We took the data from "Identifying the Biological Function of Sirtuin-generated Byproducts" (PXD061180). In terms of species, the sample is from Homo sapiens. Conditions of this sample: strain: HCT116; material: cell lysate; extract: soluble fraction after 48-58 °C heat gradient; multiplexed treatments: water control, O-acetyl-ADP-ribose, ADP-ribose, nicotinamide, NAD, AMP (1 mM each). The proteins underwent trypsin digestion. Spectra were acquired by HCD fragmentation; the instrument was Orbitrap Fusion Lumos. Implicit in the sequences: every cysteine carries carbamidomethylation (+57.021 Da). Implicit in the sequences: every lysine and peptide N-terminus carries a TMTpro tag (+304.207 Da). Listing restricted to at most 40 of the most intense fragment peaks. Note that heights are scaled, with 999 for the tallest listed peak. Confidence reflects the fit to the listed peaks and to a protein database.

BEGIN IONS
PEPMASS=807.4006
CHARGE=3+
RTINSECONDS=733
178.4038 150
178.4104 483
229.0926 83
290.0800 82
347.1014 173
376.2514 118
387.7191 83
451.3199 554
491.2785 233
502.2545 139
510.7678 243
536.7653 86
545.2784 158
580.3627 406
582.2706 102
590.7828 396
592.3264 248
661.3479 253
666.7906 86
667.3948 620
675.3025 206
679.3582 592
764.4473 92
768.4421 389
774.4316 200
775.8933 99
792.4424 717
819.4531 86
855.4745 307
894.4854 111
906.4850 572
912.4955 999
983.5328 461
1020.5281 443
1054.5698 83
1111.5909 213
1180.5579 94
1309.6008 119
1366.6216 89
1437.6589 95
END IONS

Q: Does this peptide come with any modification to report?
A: None to report.

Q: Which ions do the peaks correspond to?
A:
- y1, 451.3199
- y2, 580.3627
- y3, 667.3948
- y4, 768.4421
- y5, 855.4745
- y6, 912.4955
- y7, 983.5328
- y8, 1054.5698
- y9, 1111.5909
- b1, 376.2514
- b2, 491.2785
- b3, 592.3264
- b4, 679.3582
- b5, 792.4424
- b6, 906.4850
- b7, 1020.5281
- b8, 1180.5579
- b9, 1309.6008
- b10, 1366.6216
- b11, 1437.6589
- y6-H2O, 894.4854
- b4-H2O, 661.3479
- b5-H2O, 774.4316
- a5, 764.4473
- int NN, 229.0926
- int CE, 290.0800
- int CEG, 347.1014

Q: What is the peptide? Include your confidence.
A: {"ADTSLNNCEGAAGSTSEK": "99%"}

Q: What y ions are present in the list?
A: y1, y2, y3, y4, y5, y6, y7, y8 and y9.